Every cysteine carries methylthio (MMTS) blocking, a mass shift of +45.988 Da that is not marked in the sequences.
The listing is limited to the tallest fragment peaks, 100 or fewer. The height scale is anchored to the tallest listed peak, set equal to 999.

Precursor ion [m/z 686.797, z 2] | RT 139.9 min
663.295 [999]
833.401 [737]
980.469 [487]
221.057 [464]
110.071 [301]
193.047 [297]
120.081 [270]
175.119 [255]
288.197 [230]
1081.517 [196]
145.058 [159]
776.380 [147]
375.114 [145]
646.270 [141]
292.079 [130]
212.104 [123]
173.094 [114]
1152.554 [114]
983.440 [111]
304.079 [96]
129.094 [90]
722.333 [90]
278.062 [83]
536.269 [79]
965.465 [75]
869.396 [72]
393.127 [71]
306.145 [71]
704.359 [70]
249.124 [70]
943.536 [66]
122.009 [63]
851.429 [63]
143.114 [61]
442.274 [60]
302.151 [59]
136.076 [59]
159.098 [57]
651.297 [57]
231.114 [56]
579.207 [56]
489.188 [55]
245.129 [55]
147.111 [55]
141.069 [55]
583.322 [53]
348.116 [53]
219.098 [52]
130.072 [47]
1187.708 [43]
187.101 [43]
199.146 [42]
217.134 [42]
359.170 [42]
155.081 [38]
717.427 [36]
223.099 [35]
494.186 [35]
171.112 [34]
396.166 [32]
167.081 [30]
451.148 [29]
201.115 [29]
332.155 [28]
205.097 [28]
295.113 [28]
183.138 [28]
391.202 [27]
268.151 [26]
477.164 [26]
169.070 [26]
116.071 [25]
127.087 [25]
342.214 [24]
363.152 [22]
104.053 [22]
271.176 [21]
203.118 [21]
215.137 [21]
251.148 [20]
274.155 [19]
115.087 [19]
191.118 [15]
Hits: {"ACATFGIPCELR": "secure"}
Chemical formula: C57H93N15O16S4 | Monoisotopic mass: 1371.5808 Da | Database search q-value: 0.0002 | Measured neutral mass: 1371.579 Da
Ions assigned:
* 663.295 = y5
* 833.401 = y7
* 980.469 = y8
* 193.047 = a2
* 120.081 = immonium F
* 175.119 = y1
* 1081.517 = y9
* 776.380 = y6
* 375.114 = b4-H2O
* 646.270 = y5-NH3
* 292.079 = b3
* 173.094 = int(AT)
* 1152.554 = y10
* 393.127 = b4
* 306.145 = int(TFG)
* 249.124 = int(TF)
* 231.114 = int(TF-H2O)
* 579.207 = b6-H2O
* 155.081 = int(AT-H2O)
* 171.112 = int(GI)
* 205.097 = int(FG)
* 271.176 = y2-NH3
Likely interfering peptide: ACGLNFADVMMR (2+, m/z 687.29): b3 278.062, y4 536.269, y5 651.297, y6 722.333, y7 869.396, y8 983.440

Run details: The sample is from Gallus gallus. Sample conditions: strain: specific-pathogen-free White Leghorn; material: spleen; time: 4 days post-infection. The proteins were cleaved with trypsin. For these measurements the instrument was Q Exactive.